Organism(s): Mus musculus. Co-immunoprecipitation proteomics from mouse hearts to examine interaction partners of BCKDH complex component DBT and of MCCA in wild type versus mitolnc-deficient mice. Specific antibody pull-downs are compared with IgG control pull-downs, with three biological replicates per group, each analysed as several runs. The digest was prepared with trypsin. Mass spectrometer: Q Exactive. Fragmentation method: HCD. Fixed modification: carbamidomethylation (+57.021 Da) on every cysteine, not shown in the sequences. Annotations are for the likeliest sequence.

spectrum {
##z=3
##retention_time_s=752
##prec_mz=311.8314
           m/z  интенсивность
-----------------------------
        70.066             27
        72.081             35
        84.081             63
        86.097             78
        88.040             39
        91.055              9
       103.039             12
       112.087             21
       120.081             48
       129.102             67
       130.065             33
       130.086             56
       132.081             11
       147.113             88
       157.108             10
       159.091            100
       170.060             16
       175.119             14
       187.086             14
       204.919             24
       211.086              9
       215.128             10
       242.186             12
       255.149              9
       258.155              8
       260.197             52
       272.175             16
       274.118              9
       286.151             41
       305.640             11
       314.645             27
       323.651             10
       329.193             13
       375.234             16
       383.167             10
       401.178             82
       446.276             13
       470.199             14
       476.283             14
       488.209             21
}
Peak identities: 401.18 [b3] | 86.10 [imm. L/I] | 286.15 [b2] | 88.04 [imm. D] | 488.21 [b4] | 112.09 [imm. R-NH3] | 375.23 [y3] | 175.12 [y1] | 470.20 [b4-H2O] | 446.28 [y4] | 157.11 [y1-H2O] | 383.17 [b3-H2O] | 215.13 [y4-NH3++] | 258.16 [a2]
Best hit: REDSASLR (confidence 95%)
Error: +5.1 ppm; Explained intensity: 32%; Backbone bonds with an ion: 5 of 7; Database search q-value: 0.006; Protein match: Polycomb group protein ASXL1 (Asxl1, P59598); Protein's organism: Mus musculus; Measured neutral mass: 932.472 Da; Residues the ladder does not order: R1-E2, S6-L7